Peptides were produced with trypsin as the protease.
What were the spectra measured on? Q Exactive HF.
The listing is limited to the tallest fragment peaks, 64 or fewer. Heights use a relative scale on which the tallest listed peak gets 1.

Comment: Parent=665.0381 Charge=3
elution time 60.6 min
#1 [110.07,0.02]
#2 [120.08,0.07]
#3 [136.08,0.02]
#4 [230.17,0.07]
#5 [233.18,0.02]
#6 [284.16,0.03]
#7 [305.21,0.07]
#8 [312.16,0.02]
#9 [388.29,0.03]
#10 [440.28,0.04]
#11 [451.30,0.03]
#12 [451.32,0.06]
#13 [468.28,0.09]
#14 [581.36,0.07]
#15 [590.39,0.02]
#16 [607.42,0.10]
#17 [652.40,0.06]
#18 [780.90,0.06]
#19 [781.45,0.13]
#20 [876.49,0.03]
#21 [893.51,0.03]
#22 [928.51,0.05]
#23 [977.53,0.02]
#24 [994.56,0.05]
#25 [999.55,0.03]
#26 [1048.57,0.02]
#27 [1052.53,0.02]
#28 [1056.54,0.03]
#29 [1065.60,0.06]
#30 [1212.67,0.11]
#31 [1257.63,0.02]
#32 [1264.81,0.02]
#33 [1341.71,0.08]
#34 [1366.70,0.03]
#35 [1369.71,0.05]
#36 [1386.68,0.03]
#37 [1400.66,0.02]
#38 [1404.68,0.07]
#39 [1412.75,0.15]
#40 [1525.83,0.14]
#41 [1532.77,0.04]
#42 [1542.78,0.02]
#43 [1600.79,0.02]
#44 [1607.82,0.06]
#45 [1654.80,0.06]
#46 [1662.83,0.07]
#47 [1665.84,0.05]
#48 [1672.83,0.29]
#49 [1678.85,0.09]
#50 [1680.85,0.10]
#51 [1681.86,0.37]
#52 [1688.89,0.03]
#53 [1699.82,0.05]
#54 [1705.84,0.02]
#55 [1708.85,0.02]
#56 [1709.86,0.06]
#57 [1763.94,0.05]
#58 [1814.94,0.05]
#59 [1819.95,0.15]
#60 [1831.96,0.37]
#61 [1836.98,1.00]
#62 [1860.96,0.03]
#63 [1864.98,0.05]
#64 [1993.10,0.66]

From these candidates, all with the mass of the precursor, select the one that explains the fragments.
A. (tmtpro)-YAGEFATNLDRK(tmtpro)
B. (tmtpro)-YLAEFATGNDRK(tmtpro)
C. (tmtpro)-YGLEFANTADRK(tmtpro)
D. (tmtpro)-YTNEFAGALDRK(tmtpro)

Answer: B
Count the b and y ions that match: 6 for A, 17 for B, 6 for C and 6 for D.

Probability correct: 0.99
Fragment matches: 451.32 = y1; 607.42 = y2; 893.51 = y5; 994.56 = y6; 1065.60 = y7; 1212.67 = y8; 1341.71 = y9; 1412.75 = y10; 1525.83 = y11; 468.28 = b1; 581.36 = b2; 652.40 = b3; 781.45 = b4; 928.51 = b5; 999.55 = b6; 1386.68 = b10; 1542.78 = b11; 590.39 = y2-NH3; 876.49 = y5-NH3; 977.53 = y6-NH3; 1048.57 = y7-NH3; 440.28 = a1; 1993.10 = prec; 120.08 = imm F; 136.08 = imm Y; 305.21 = intact tag